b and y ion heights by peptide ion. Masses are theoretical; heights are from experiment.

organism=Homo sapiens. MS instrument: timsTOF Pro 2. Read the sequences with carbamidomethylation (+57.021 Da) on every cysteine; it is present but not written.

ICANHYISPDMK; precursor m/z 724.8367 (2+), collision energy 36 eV
274.122 15 b2
278.153 69 y2
490.233 77 y4
577.265 29 y5
596.261 100 b5
853.412 19 y7
872.408 49 b7
990.471 64 y8
1171.520 35 b10

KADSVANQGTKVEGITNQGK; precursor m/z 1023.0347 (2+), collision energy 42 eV
446.236 100 y4
501.267 23 b5
547.283 23 y5
660.367 24 y6
717.389 10 y7
972.474 23 b10
1328.680 11 b13
1498.786 24 b15
1544.803 23 y15

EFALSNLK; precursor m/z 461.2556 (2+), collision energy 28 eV
260.197 14 y2
277.118 43 b2
374.240 55 y3
461.272 78 y4
574.356 28 y5
645.393 100 y6

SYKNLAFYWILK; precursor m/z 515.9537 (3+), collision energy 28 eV
260.197 55 y2
373.281 67 y3
493.241 34 b4
494.250 12 b8^2
559.360 44 y4
606.325 100 b5
648.379 35 y10^2
677.362 12 b6
722.424 62 y5
824.430 12 b7
869.492 41 y6
987.493 40 b8

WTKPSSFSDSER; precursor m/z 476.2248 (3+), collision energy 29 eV
304.162 77 y2
391.194 63 y3
506.221 87 y4
506.223 97 y9^2
593.253 100 y5
687.346 32 b6
740.321 63 y6
827.353 100 y7
914.385 76 y8
1011.438 61 y9

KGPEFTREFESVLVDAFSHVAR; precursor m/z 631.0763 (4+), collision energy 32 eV
241.645 100 y4^2
246.156 12 y2
345.224 37 y3
394.214 18 y7^2
569.315 11 y5
654.815 57 b11^2
704.349 63 b12^2
716.384 49 y6
760.891 48 b13^2
787.421 22 y7
867.938 35 b15^2
902.448 9 y8
903.457 37 b16^2
1001.516 11 y9
1114.600 39 y10